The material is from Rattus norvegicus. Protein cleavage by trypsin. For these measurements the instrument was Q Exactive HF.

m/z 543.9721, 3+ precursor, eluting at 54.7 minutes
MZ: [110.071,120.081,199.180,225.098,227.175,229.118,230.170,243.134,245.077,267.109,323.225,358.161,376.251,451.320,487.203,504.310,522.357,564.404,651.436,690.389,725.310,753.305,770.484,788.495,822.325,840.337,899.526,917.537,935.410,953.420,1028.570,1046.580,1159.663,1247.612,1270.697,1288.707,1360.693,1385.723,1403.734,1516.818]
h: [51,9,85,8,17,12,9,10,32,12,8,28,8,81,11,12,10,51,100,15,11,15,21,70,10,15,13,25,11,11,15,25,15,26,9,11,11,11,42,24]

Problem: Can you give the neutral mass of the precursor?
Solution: 1628.894 Da, found by subtracting 1.00728 from the m/z and multiplying the difference by 3.

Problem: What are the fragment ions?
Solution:
ion	m/z
imm(H)	110.071
a2	199.180
internal HS	225.098
b2	227.175
internal LD	229.118
internal EI	243.134
internal DE	245.077
internal EH	267.109
internal LDE	358.161
y1	451.320
internal DEIE	487.203
y2	564.404
y3	651.436
y4-H2O	770.484
y4	788.495
y5-H2O	899.526
y5	917.537
y6-H2O	1028.570
y6	1046.580
y7	1159.663
y8-H2O	1270.697
y8	1288.707
y9-H2O	1385.723
y9	1403.734
y10	1516.818

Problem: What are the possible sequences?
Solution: ILDEIEEHSIK(+304.21) (0.99)

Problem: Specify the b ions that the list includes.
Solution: b2.

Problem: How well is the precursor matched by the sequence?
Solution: The deviation from the calculated m/z of 543.9721 is -0.1 ppm.

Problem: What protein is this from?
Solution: Septin-2 (Septin2, Q91Y81), residues 199 to 209 (other genes whose proteins hold it: 1).

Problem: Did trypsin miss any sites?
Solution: None present.